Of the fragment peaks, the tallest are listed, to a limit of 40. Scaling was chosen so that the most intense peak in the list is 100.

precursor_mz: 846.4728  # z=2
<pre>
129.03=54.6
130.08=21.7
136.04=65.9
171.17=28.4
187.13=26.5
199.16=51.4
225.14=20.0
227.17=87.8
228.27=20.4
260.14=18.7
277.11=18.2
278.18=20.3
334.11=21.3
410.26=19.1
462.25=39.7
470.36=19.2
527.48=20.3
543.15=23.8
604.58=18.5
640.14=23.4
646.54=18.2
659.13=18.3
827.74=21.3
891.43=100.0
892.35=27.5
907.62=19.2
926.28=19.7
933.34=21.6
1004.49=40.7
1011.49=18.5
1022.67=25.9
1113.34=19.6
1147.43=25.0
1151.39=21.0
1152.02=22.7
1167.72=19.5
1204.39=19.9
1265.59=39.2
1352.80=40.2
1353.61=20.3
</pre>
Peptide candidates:
  ILLSNFLAQTEALMK 99%
Modified residues: none
Backbone bonds with an ion: 7 of 14
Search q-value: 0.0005
Residues the ladder does not order: N5-F6, A8-E11, A12-L13, M14-K15
What each peak is: 129.03: y1-H2O; 199.16: a2; 227.17: b2; 260.14: y2-H2O; 278.18: y2; 410.26: b4-NH3; 462.25: y4; 891.43: y8; 892.35: y8 iso1; 1004.49: y9; 1265.59: y11; 1352.80: y12; 1353.61: y12 iso1

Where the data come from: The sample under study is from Xenopus laevis. Digestion protease: trypsin. Instrument: Orbitrap Fusion; fragmentation: HCD. Fragment tolerance: 0.5 m/z.